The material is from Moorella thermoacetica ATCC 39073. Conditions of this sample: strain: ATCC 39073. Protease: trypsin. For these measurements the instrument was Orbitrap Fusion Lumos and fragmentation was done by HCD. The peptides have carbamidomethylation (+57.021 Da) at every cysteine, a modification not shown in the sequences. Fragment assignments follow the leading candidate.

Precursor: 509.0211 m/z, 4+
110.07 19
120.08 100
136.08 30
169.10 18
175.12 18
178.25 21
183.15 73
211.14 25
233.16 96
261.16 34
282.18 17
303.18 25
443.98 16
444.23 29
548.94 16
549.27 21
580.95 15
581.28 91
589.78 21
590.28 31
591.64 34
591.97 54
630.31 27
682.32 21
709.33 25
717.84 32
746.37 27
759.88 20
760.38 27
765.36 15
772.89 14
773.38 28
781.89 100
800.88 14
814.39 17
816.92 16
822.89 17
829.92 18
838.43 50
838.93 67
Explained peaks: none made
Match: no confident match
Neutral mass: 2032.055 Da